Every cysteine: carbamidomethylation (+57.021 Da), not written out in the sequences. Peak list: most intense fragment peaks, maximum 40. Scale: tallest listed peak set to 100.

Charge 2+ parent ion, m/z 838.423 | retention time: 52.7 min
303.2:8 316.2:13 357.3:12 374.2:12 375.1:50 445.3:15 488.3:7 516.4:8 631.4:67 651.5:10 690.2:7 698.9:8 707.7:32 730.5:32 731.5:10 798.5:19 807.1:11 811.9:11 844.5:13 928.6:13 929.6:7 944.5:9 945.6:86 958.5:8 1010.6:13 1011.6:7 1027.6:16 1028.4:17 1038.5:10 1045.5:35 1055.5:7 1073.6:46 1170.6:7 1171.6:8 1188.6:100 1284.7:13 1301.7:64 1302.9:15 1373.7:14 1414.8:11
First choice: NFILDQTNVS(+27.99)AAAQR
Posterior probability: 90%
Other contenders: nothing close
Modified residues: formylation on S10; Explained intensity: 85%; Bonds covered: 12 of 14; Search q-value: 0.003; Stretches of unproven order: N1-F2, Q14-R15
Ion assignments:
303.2 8 y2
316.2 13 n/a
357.3 12 b3-H2O or y3-NH3
374.2 12 y3
375.1 50 b3
445.3 15 y4
488.3 7 b4
516.4 8 y5
631.4 67 y6
651.5 10 y12++
690.2 7 n/a
698.9 8 y13-H2O++
707.7 32 y13++
730.5 32 y7
731.5 10 b6
798.5 19 n/a
807.1 11 n/a
811.9 11 n/a
844.5 13 y8
928.6 13 b8-H2O or y9-NH3
929.6 7 n/a
944.5 9 n/a
945.6 86 y9
958.5 8 n/a
1010.6 13 n/a
1011.6 7 n/a
1027.6 16 b9-H2O
1028.4 17 n/a
1038.5 10 n/a
1045.5 35 b9
1055.5 7 y10-H2O
1073.6 46 y10
1170.6 7 y11-H2O
1171.6 8 y11-NH3
1188.6 100 y11
1284.7 13 b12-H2O
1301.7 64 y12
1302.9 15 y12 iso1
1373.7 14 b13
1414.8 11 y13

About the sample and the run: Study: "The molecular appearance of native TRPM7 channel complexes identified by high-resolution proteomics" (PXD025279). Digested with trypsin. Analysis was carried out on LTQ Orbitrap Elite. Fragment masses are of low resolution, good to about 0.5 m/z.